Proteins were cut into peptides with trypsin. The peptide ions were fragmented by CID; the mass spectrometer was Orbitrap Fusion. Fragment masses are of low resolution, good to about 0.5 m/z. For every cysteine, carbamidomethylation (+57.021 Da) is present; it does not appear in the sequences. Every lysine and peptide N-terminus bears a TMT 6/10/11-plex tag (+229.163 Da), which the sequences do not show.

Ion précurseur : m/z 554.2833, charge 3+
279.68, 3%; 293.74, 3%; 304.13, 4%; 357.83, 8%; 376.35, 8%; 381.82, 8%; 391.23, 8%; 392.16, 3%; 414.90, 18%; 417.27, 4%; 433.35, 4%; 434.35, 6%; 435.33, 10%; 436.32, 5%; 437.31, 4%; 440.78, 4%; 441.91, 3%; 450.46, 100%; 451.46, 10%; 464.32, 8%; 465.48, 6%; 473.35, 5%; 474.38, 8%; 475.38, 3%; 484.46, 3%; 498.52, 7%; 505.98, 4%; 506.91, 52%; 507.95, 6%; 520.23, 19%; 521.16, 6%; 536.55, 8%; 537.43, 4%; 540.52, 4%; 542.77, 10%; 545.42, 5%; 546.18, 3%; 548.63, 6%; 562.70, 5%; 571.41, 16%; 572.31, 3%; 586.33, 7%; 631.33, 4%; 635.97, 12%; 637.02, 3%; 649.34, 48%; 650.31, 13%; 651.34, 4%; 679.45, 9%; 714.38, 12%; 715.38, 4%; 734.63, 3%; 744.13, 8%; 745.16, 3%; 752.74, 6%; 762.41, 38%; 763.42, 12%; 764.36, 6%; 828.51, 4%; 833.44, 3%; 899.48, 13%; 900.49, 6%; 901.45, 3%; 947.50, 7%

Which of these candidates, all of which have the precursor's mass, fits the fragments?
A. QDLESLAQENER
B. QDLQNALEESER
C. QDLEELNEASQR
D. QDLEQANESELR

B = QDLQNALEESER. The counts of b and y ions that match are 5 for A, 16 for B, 4 for C and 5 for D.

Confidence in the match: 0.99
Ion assignments: 304.13 y2; 381.82 y6^2; 391.23 y3; 392.16 y3 M+1; 414.90 b5^2; 417.27 y7^2; 450.46 b6^2; 473.35 b2; 474.38 y8^2; 506.91 b7^2; 520.23 y4; 521.16 y4 M+1; 571.41 b8^2; 586.33 b3; 635.97 b9^2; 649.34 y5; 650.31 y5 M+1; 679.45 b10^2; 714.38 b4; 715.38 b4 M+1; 762.41 y6; 763.42 y6 M+1; 828.51 b5; 833.44 y7; 899.48 b6; 900.49 b6 M+1; 947.50 y8